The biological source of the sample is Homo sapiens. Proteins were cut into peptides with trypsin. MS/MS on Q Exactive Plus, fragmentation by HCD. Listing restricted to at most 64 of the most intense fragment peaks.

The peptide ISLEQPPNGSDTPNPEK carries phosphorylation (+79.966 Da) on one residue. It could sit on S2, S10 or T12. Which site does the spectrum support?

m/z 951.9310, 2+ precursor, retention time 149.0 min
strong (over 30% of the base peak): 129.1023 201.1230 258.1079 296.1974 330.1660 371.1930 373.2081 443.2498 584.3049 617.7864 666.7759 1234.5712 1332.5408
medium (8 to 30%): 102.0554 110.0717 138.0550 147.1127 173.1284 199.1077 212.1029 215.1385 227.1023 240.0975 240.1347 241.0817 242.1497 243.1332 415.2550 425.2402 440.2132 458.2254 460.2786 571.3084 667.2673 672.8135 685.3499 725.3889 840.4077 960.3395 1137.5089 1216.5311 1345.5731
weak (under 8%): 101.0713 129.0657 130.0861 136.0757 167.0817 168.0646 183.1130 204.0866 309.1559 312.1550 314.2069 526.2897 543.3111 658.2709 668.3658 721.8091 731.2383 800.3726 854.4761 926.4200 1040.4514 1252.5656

The modification sits at S10, so the peptide is ISLEQPPNGS(ph)DTPNPEK. Evidence: y6 at 685.3499 and y7 at 800.3726. Fits S10. Does not fit T12. Looking at b2 at 201.1230, y12^2+ at 666.7759 and y12 at 1332.5408, the match is with S10, not with S2.

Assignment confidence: 98%
Identified fragments:
147.1127  y1
373.2081  y3
584.3049  y5
685.3499  y6
800.3726  y7
1332.5408  y12
666.7759  y12^2+
201.1230  b2
314.2069  b3
443.2498  b4
571.3084  b5
668.3658  b6
129.1023  y1-H2O
130.0861  y1-NH3
926.4200  y9-H3PO4
1137.5089  y11-H3PO4
1234.5712  y12-H3PO4
617.7864  y12-H3PO4^2+
183.1130  b2-H2O
296.1974  b3-H2O
425.2402  b4-H2O
173.1284  a2
415.2550  a4
543.3111  a5
199.1077  internal TP
212.1029  internal PN
215.1385  internal LE-CO
227.1023  internal PE
240.0975  internal EQ-H2O
243.1332  internal LE
258.1079  internal EQ
309.1559  internal PPN
312.1550  internal SLE-H2O
330.1660  internal SLE
371.1930  internal LEQ
458.2254  internal SLEQ
101.0713  imm Q
102.0554  imm E